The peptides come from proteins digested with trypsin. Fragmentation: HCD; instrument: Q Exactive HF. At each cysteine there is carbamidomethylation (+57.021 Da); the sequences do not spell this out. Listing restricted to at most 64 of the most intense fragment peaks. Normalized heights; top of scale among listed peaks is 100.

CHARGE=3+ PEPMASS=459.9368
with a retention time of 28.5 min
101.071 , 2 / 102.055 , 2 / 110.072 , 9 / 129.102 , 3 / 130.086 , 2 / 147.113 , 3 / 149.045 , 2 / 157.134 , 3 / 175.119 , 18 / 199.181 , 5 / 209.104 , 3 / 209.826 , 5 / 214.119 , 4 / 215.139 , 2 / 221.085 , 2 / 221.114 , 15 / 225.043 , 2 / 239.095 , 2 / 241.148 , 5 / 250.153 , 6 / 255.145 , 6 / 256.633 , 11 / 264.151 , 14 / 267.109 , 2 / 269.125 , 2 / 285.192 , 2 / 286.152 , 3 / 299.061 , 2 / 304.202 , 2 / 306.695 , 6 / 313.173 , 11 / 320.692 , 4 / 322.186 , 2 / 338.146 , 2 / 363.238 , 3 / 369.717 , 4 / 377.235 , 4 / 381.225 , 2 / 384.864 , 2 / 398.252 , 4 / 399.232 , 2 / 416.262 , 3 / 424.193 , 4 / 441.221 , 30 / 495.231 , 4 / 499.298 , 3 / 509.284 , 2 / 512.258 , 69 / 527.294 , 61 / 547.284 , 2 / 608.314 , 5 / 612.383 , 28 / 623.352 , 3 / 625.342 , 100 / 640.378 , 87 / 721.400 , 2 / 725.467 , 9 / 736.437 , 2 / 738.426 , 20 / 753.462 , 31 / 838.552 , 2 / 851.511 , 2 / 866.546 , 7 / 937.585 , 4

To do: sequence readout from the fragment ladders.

The neutral mass calculated from the precursor m/z 459.9368 and charge 3+ is 1376.789 Da.

y series, C-terminal residue first, counted from water plus a proton (19.018):
y1 175.119: +156.101 = R
y3 441.221: +266.102 = possibly E + H
y4 512.258: +71.037 = A
y5 625.342: +113.084 = L/I
y6 738.426: +113.084 = L/I
y7 851.511: +113.085 = L/I
Difference between MH+ and the last y ion: 526.28 = an unresolved gap

The b-ion series, read from the N-terminus, with a start of 1.007 (one proton):
b2 286.152: +285.145 = possibly E + R, or V + W
b3 399.232: +113.080 = L/I
b4 527.294: +128.062 = Q
b5 640.378: +113.084 = L/I
b6 753.462: +113.084 = L/I
b7 866.546: +113.084 = L/I
b8 937.585: +71.039 = A
Whole peptide (MH+, less water) minus the last b ion: 422.20 = an unresolved gap

From these steps alone: <285.145>LQLLLA<266.102>R. Leu and Ile weigh the same, so both are written L.

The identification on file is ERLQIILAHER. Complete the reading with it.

ER accounts for the 285.145 gap (calc. 285.144).
HE accounts for the 266.102 gap (calc. 266.102).
Total: 1376.789 Da calculated, 1376.789 Da from the precursor.

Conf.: very high
Assigned peaks:
ion	m/z
imm. Q	101.071
a1	102.055
imm. H	110.072
y1	175.119
int(AH)	209.104
y3^2	221.114
b4-H2O^2	255.145
y4^2	256.633
b4^2	264.151
int(HE)	267.109
b2-NH3	269.125
b2	286.152
y5^2	313.173
b5^2	320.692
int(LAH)	322.186
int(AHE)	338.146
y6^2	369.717
b6^2	377.235
b3-H2O	381.225
int(RLQ)	398.252
b3	399.232
y3-NH3	424.193
y3	441.221
y4-NH3	495.231
a4	499.298
b4-H2O	509.284
y4	512.258
b4	527.294
y5-NH3	608.314
a5	612.383
b5-NH3	623.352
y5	625.342
b5	640.378
y6-NH3	721.400
a6	725.467
b6-NH3	736.437
y6	738.426
b6	753.462
a7	838.552
y7	851.511
b7	866.546
b8	937.585